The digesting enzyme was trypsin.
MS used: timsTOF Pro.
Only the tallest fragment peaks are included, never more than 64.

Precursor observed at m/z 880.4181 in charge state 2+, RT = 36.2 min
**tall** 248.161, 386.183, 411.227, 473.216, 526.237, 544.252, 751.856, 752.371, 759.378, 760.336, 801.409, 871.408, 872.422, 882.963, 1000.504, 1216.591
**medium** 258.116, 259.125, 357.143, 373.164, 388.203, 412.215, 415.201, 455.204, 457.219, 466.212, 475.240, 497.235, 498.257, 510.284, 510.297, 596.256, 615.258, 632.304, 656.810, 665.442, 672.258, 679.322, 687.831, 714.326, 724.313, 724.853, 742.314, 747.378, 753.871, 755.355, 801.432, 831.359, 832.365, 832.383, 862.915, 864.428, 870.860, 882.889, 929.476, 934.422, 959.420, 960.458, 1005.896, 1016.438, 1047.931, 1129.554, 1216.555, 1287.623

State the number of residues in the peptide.
A total of 16 residues.

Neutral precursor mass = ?
1758.822 Da, the result of (m/z minus 1.00728) times 2.

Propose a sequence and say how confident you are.
AWQSASEAQGSFVYTK
Est. probability: 0.99

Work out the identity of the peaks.
248.161 (y2), 386.183 (b3), 411.227 (y3), 455.204 (b4-H2O), 473.216 (b4), 510.297 (y4), 526.237 (b5-H2O), 544.252 (b5), 679.322 (y13-NH3^2), 687.831 (y13^2), 742.314 (b7-H2O), 751.856 (y14^2), 760.336 (b7), 801.409 (y7), 831.359 (b8), 871.408 (p-H2O^2), 929.476 (y8), 959.420 (b9), 1000.504 (y9), 1016.438 (b10), 1129.554 (y10), 1216.591 (y11), 1287.623 (y12)

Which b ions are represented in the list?
b3, b4, b5, b7, b8, b9 and b10.

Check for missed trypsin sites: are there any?
None.

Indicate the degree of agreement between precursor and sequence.
With a calculated m/z of 880.4179, the error comes to +0.2 ppm.

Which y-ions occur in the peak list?
y2, y3, y4, y7, y8, y9, y10, y11, y12, y13 and y14.